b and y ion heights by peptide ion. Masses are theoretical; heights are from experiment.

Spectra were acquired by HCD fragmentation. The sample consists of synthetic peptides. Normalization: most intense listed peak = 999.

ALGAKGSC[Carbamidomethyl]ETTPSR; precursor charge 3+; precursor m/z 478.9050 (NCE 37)
> m/z 175.119 (I 270) "y_1"
> m/z 180.106 (I 130) "y_3++"
> m/z 185.128 (I 320) "b_2"
> m/z 230.629 (I 20) "y_4++"
> m/z 242.150 (I 90) "b_3"
> m/z 262.151 (I 90) "y_2"
> m/z 313.187 (I 30) "b_4"
> m/z 359.204 (I 959) "y_3"
> m/z 460.251 (I 400) "y_4"
> m/z 561.299 (I 529) "y_5"
> m/z 561.764 (I 390) "y_10++"
> m/z 585.336 (I 40) "b_7"
> m/z 597.283 (I 60) "y_11++"
> m/z 625.793 (I 210) "y_12++"
> m/z 682.335 (I 30) "y_13++"
> m/z 690.342 (I 210) "y_6"
> m/z 745.366 (I 50) "b_8"
> m/z 850.372 (I 210) "y_7"
> m/z 874.409 (I 60) "b_9"
> m/z 937.404 (I 270) "y_8"
> m/z 994.426 (I 999) "y_9"
> m/z 1122.521 (I 60) "y_10"

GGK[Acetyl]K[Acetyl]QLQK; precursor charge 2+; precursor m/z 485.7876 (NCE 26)
> m/z 115.050 (I 60) "b_2"
> m/z 147.113 (I 599) "y_1"
> m/z 228.134 (I 50) "b_4++"
> m/z 275.171 (I 300) "y_2"
> m/z 285.156 (I 659) "b_3"
> m/z 348.706 (I 10) "b_6++"
> m/z 388.255 (I 300) "y_3"
> m/z 428.766 (I 619) "y_6++"
> m/z 455.261 (I 240) "b_4"
> m/z 457.277 (I 200) "y_7++"
> m/z 516.314 (I 390) "y_4"
> m/z 583.320 (I 150) "b_5"
> m/z 686.420 (I 999) "y_5"
> m/z 696.404 (I 210) "b_6"
> m/z 824.462 (I 170) "b_7"
> m/z 856.525 (I 70) "y_6"

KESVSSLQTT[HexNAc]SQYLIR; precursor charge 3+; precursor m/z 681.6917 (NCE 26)
> m/z 175.119 (I 649) "y_1"
> m/z 258.145 (I 150) "b_2"
> m/z 288.203 (I 490) "y_2"
> m/z 345.177 (I 90) "b_3"
> m/z 401.287 (I 210) "y_3"
> m/z 444.245 (I 440) "b_4"
> m/z 480.753 (I 140) "b_9++"
> m/z 531.277 (I 140) "b_5"
> m/z 564.350 (I 699) "y_4"
> m/z 618.309 (I 350) "b_6"
> m/z 692.409 (I 470) "y_5"
> m/z 713.383 (I 140) "y_10++"
> m/z 731.393 (I 979) "b_7"
> m/z 779.441 (I 999) "y_6"
> m/z 859.452 (I 699) "b_8"
> m/z 960.500 (I 160) "b_9"

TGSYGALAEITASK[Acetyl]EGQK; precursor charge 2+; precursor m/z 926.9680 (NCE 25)
> m/z 147.113 (I 60) "y_1"
> m/z 246.108 (I 40) "b_3"
> m/z 275.171 (I 10) "y_2"
> m/z 332.193 (I 130) "y_3"
> m/z 409.172 (I 20) "b_4"
> m/z 461.235 (I 80) "y_4"
> m/z 466.193 (I 20) "b_5"
> m/z 537.230 (I 150) "b_6"
> m/z 631.341 (I 80) "y_5"
> m/z 650.314 (I 210) "b_7"
> m/z 718.373 (I 310) "y_6"
> m/z 721.352 (I 160) "b_8"
> m/z 789.410 (I 300) "y_7"
> m/z 804.417 (I 100) "y_15++"
> m/z 847.933 (I 10) "y_16++"
> m/z 850.394 (I 210) "b_9"
> m/z 890.458 (I 769) "y_8"
> m/z 963.478 (I 200) "b_10"
> m/z 1003.542 (I 490) "y_9"
> m/z 1064.526 (I 110) "b_11"
> m/z 1132.584 (I 689) "y_10"
> m/z 1135.563 (I 50) "b_12"
> m/z 1203.622 (I 999) "y_11"
> m/z 1222.595 (I 20) "b_13"
> m/z 1316.706 (I 500) "y_12"
> m/z 1387.743 (I 110) "y_13"
> m/z 1444.764 (I 200) "y_14"
> m/z 1521.743 (I 20) "b_15"
> m/z 1607.828 (I 20) "y_15"

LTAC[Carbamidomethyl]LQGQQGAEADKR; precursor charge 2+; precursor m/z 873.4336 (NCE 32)
> m/z 175.119 (I 230) "y_1"
> m/z 215.139 (I 100) "b_2"
> m/z 286.176 (I 50) "b_3"
> m/z 303.214 (I 829) "y_2"
> m/z 446.207 (I 190) "b_4"
> m/z 489.278 (I 110) "y_4"
> m/z 618.321 (I 140) "y_5"
> m/z 650.834 (I 60) "y_12++"
> m/z 689.358 (I 70) "y_6"
> m/z 730.849 (I 180) "y_13++"
> m/z 746.379 (I 340) "y_7"
> m/z 766.368 (I 170) "y_14++"
> m/z 816.892 (I 110) "y_15++"
> m/z 874.438 (I 290) "y_8"
> m/z 1002.496 (I 120) "y_9"
> m/z 1059.518 (I 999) "y_10"
> m/z 1187.576 (I 490) "y_11"
> m/z 1300.660 (I 190) "y_12"
> m/z 1460.691 (I 90) "y_13"
> m/z 1531.728 (I 70) "y_14"

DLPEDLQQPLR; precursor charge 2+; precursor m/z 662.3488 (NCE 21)
> m/z 229.118 (I 30) "b_2"
> m/z 385.256 (I 70) "y_3"
> m/z 513.314 (I 40) "y_4"
> m/z 548.293 (I 999) "y_9++"
> m/z 641.373 (I 30) "y_5"
> m/z 683.325 (I 20) "b_6"
> m/z 754.457 (I 20) "y_6"
> m/z 811.383 (I 10) "b_7"
> m/z 869.484 (I 30) "y_7"
> m/z 939.442 (I 30) "b_8"
> m/z 998.527 (I 10) "y_8"
> m/z 1095.579 (I 70) "y_9"